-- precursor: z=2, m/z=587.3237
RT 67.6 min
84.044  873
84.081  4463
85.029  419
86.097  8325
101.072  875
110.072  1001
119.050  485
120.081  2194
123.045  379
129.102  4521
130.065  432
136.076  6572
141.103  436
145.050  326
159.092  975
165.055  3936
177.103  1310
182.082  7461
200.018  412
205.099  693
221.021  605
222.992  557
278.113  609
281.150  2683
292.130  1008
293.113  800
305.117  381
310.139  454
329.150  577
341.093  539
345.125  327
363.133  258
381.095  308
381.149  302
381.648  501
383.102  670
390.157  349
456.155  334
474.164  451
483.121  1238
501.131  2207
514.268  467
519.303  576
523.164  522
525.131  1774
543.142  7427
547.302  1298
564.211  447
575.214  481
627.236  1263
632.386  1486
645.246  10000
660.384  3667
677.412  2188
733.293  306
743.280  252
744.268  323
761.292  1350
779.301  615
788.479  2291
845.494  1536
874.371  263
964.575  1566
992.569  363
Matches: {"RYNLLKGFY": "98%"}
Mods: none; Intensity explained: 42%; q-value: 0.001; Protein: Krev interaction trapped protein 1 (KRIT1, O00522); Residues: 536-544; Organism: Homo sapiens; Order not fixed by the main ion series: R1-L4
Fragment annotation:
84.044  873 none
84.081  4463 K-NH3 immonium
85.029  419 none
86.097  8325 L/I immonium
101.072  875 none
110.072  1001 none
119.050  485 none
120.081  2194 F immonium
123.045  379 none
129.102  4521 none
130.065  432 none
136.076  6572 Y immonium
141.103  436 none
145.050  326 none
159.092  975 none
165.055  3936 none
177.103  1310 none
182.082  7461 y1
200.018  412 none
205.099  693 none
221.021  605 none
222.992  557 none
278.113  609 none
281.150  2683 none
292.130  1008 none
293.113  800 none
305.117  381 none
310.139  454 none
329.150  577 y2
341.093  539 none
345.125  327 none
363.133  258 none
381.095  308 none
381.149  302 none
381.648  501 none
383.102  670 none
390.157  349 none
456.155  334 none
474.164  451 none
483.121  1238 none
501.131  2207 none
514.268  467 y4
519.303  576 a4
523.164  522 none
525.131  1774 none
543.142  7427 none
547.302  1298 b4
564.211  447 none
575.214  481 none
627.236  1263 none
632.386  1486 a5
645.246  10000 none
660.384  3667 b5
677.412  2188 none
733.293  306 none
743.280  252 none
744.268  323 none
761.292  1350 none
779.301  615 none
788.479  2291 b6
845.494  1536 b7
874.371  263 none
964.575  1566 a8
992.569  363 b8

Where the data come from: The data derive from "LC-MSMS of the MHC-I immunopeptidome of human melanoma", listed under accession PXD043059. Source species: Homo sapiens. Sample conditions: extract: MHC class I immunoprecipitated peptides. No protease was added before measurement. The instrument used was orbitrap.